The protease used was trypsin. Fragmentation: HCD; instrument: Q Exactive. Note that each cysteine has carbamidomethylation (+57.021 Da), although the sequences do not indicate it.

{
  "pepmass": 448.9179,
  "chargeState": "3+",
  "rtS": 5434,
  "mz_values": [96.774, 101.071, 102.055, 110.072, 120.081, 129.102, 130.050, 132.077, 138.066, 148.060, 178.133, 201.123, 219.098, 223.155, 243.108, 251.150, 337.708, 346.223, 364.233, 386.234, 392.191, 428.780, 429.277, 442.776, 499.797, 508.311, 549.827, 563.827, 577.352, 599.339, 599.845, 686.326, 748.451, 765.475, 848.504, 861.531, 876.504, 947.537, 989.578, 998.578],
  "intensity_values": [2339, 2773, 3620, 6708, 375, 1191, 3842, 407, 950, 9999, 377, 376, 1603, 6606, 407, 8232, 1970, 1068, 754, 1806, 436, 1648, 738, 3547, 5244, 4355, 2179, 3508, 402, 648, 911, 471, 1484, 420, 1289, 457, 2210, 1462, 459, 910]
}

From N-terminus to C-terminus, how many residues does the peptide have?
Residues: 12.

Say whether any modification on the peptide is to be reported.
No.

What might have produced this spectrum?
1. HLLGRPPINQAE	99%

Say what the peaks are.
y1 (148.060); y2 (219.098); b2 (251.150); b3 (364.233); b5 (577.352); b6++ (337.708); b7++ (386.234); b8++ (442.776); b9 (998.578); b9++ (499.797); b10++ (563.827); b11++ (599.339); y1-H2O (130.050); b3-H2O (346.223); a2 (223.155); NQ internal (243.108); imm(Q) (101.071); imm(E) (102.055); imm(H) (110.072); b11++ M+1 (599.845)